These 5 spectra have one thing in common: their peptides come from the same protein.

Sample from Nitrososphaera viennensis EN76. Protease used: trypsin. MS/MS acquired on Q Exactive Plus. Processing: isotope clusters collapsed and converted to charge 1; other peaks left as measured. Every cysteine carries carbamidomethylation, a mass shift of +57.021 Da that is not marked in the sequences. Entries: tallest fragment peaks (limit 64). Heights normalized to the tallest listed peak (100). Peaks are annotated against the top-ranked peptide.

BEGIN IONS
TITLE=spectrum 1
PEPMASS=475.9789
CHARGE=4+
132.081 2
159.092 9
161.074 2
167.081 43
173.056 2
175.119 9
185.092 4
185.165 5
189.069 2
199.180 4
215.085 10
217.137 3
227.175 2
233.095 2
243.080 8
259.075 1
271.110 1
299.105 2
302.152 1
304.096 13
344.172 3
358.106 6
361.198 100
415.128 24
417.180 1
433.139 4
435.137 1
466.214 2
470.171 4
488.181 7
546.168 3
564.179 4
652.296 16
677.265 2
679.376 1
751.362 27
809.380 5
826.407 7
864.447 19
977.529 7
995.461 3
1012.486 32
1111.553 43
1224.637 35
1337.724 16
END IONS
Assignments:
mz,ion
175.119,y1+ +R
361.198,y2+ +W
826.407,y6+
1012.486,y7+ +W
1111.553,y8+ +V
1224.637,y9+ +I
1337.724,y10+ +I
433.139,b4+
564.179,b5+ +M
677.265,b6+ +I
344.172,y2-NH3+
809.380,y6-NH3+
995.461,y7-NH3+
243.080,b2-H2O+
358.106,b3-H2O+
415.128,b4-H2O+
546.168,b5-H2O+
233.095,a2+
161.074,int GM-CO
173.056,int DG
189.069,int GM
199.180,int II-CO
227.175,int II
302.152,int GMI
304.096,int MDG
417.180,int DGMI
435.137,int MDGM
466.214,int GHRD
159.092,imm(W)
Peptide candidates:
* EMDGMIIVWGHRDWR (0.99)

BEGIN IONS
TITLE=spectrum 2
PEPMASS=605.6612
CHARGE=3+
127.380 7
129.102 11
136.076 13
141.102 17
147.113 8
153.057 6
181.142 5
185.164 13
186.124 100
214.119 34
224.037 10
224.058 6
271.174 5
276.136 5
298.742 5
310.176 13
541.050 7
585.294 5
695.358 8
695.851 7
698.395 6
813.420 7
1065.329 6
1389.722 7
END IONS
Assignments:
mz,ion
147.113,y1+ +K
310.176,y2+ +Y
585.294,y4+ +FQ
698.395,y5+ +I
813.420,y6+ +D
1389.722,y11+
695.358,y11++
214.119,b2+ +NV
129.102,y1-H2O+
186.124,a2+
276.136,int FQ
136.076,imm(Y)
Peptide candidates:
* NVIVGLDYKDIFQYK (0.99)

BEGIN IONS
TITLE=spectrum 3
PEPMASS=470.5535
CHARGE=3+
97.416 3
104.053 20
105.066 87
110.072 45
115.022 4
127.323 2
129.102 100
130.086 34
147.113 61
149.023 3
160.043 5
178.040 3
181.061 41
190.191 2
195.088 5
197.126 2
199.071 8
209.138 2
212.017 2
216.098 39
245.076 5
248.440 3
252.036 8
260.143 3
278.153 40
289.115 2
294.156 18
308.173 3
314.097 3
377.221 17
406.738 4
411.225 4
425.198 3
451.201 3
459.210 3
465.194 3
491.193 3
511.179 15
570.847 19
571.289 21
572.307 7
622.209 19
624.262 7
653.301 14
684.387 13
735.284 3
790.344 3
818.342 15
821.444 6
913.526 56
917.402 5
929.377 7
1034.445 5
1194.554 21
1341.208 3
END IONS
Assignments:
mz,ion
147.113,y1+ +K
278.153,y2+ +M
377.221,y3+ +V
684.387,y6+ +IGH
821.444,y7+ +H
411.225,y7++
1194.554,y10+ +DEE
216.098,b2+ +SQ
129.102,y1-H2O+
130.086,y1-NH3+
260.143,y2-H2O+
653.301,y11-NH3++
199.071,b2-NH3+
314.097,b3-NH3+
294.156,int GHV
308.173,int HIG
425.198,int GHVM
511.179,int DEEH
104.053,imm(M)
110.072,imm(H)
Peptide candidates:
* SQDEEHIGHVMK (0.99)

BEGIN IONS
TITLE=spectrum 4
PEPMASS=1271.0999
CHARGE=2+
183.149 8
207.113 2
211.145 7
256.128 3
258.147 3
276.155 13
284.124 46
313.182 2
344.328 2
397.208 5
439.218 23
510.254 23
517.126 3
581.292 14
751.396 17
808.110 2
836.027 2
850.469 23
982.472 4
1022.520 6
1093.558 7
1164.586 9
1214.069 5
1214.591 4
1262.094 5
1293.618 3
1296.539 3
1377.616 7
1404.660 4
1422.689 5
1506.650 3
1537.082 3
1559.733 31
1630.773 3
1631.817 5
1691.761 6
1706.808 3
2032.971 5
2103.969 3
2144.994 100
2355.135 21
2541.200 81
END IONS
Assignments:
mz,ion
276.155,y2+ +EK
439.218,y3+ +Y
510.254,y4+ +A
581.292,y5+ +A
751.396,y7+ +GL
850.469,y8+ +V
1022.520,y10+ +GD
1093.558,y11+ +A
1164.586,y12+ +A
1293.618,y13+ +E
1422.689,y14+ +E
1559.733,y15+ +H
1630.773,y16+ +A
2144.994,y21+
2355.135,y23+ +PL
284.124,b3+ +DAP
397.208,b4+ +L
982.472,b10+
1377.616,b13+ +HEE
1691.761,b17+
258.147,y2-H2O+
1404.660,y14-H2O+
256.128,a3+
1262.094,precursor-H2O++
2541.200,precursor+
183.149,int PL-CO
211.145,int PL
Peptide candidates:
* DAPLPASMQAHEEAAGDVGLAAYEK (0.99)

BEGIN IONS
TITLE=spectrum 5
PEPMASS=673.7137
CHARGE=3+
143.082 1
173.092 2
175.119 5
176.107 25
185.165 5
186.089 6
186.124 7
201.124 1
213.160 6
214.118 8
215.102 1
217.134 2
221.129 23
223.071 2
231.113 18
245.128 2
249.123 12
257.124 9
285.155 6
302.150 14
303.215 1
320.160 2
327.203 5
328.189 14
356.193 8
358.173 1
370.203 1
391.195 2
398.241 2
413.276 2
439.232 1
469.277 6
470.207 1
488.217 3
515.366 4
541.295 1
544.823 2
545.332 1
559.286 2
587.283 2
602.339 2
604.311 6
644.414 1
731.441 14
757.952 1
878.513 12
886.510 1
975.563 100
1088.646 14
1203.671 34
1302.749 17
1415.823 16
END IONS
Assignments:
mz,ion
175.119,y1+ +R
303.215,y2+ +K
515.366,y4+ +IV
644.414,y5+ +E
731.441,y6+ +S
878.513,y7+ +F
975.563,y8+ +P
1088.646,y9+ +L
544.823,y9++
1203.671,y10+ +D
602.339,y10++
1302.749,y11+ +V
1415.823,y12+ +L
757.952,y13++ +V
249.123,b2+ +FT
320.160,b3+ +A
391.195,b4+ +A
604.311,b6+ +NV
231.113,b2-H2O+
302.150,b3-H2O+
488.217,b5-NH3+
587.283,b6-NH3+
221.129,a2+
143.082,int AA
173.092,int TA
185.165,int VL-CO
186.089,int AN
186.124,int NV-CO
213.160,int VL
214.118,int NV
215.102,int VD
217.134,int PF-CO
245.128,int PF
257.124,int AAN
285.155,int ANV
327.203,int NVL
328.189,int LVD
356.193,int AANV
358.173,int TAAN
398.241,int ANVL
Peptide candidates:
* FTAANVLVDLPFSEIVKR (0.99)

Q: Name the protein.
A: Uncharacterized protein (NVIE_010650, A0A060HNZ6).

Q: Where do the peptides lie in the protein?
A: FTAANVLVDLPFSEIVKR (49-66), DAPLPASMQAHEEAAGDVGLAAYEK (72-96), SQDEEHIGHVMK (109-120), EMDGMIIVWGHRDWR (121-135), NVIVGLDYKDIFQYK (149-163).

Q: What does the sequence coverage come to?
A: In residues: 85 of 179, or 47%.